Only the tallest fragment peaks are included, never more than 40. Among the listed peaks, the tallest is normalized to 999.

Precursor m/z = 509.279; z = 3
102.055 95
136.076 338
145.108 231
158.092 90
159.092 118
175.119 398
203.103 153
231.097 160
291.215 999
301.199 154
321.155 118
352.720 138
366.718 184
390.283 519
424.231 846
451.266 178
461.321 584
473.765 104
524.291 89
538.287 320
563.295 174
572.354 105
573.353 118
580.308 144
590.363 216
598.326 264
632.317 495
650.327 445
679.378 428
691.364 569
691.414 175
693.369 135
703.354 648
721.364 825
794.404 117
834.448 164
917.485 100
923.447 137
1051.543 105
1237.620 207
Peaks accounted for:
  175.119 y1
  451.266 y3
  580.308 y4
  679.378 y5
  794.404 y6
  923.447 y7
  598.326 y8++
  366.718 b3++
  424.231 b4++
  473.765 b5++
  538.287 b6++
  158.092 y1-NH3
  321.155 y2-NH3
  102.055 E immonium
  136.076 Y immonium
  159.092 W immonium
  145.108 whole tag
First choice: (+144.10)-WK(+144.10)EDVELYR
P(correct): 99%
Modifications: an iTRAQ 4-plex tag on the N-terminus and an iTRAQ 4-plex tag on K2 | Chemical formula: C65[13C]6H108N16[15N]2O19 | Monoisotopic mass: 1524.8180 Da | Explained intensity: 36% | Cleavages seen: 7 of 8 | Protein: Apolipoprotein A-I (Apoa1, Q00623) | Protein positions: 131-139 | Observed mass: 1524.815 Da

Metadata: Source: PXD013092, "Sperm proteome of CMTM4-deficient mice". Sample source (organism): Mus musculus. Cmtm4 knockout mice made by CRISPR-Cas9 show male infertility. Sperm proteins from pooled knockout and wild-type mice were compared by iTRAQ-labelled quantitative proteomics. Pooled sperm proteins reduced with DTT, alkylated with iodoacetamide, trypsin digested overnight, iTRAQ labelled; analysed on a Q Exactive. The protease used was trypsin. Analysis was carried out on Q Exactive.